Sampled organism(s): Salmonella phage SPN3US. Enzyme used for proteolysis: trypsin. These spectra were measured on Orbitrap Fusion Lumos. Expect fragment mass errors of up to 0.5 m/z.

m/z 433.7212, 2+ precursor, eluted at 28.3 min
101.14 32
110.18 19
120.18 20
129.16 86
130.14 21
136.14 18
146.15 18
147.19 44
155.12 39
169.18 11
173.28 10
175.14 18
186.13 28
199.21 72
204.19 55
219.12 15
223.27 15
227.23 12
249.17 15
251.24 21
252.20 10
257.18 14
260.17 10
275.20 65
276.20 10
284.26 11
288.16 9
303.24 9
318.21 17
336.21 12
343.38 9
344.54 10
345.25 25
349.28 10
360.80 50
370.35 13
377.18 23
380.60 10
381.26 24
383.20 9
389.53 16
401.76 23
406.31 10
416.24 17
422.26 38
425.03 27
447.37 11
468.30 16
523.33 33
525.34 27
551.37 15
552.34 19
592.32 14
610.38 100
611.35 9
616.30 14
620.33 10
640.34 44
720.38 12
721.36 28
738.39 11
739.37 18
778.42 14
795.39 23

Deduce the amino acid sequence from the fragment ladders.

Taking the precursor at m/z 433.7212 with its charge of 2+, we get a neutral mass of 865.428 Da.

y series, C-terminal residue first, counted from water plus a proton (19.018):
y1 147.19: +128.17 = K/Q
y2 204.19: +57.00 = G
y3 275.20: +71.01 = A
y4 422.26: +147.06 = F
y5 523.33: +101.07 = T
y6 610.38: +87.05 = S
y7 738.39: +128.01 = K/Q
y8 795.39: +57.00 = G
Whole peptide (MH+) minus the last y ion: 71.05 = A

b series, read from the N-terminus, starting from a proton (1.007):
b 129.16: +128.15 = a gap that fits K/Q, or A + G (order open)
b 257.18: +128.02 = K/Q
b 592.32: +335.14 = unidentified residues
b 720.38: +128.06 = a gap that fits K/Q, or A + G (order open)
From the final b ion to the whole peptide (MH+ minus water): 128.04 = K/Q

The peptide in the match is AGQSTFAGK, at 865.429 Da by calculation. The steps do not tell K from Q, so the letters chosen there are not shown by the ladders.

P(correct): 99%
Peak labels: 101.14 = a2, 120.18 = imm(F), 129.16 = b2, 147.19 = y1, 186.13 = y2-H2O, 204.19 = y2, 257.18 = b3, 275.20 = y3, 422.26 = y4, 425.03 = precursor-H2O++, 523.33 = y5, 592.32 = b6, 610.38 = y6, 611.35 = y6 iso1, 720.38 = b8, 721.36 = y7-NH3, 738.39 = y7, 778.42 = y8-NH3, 795.39 = y8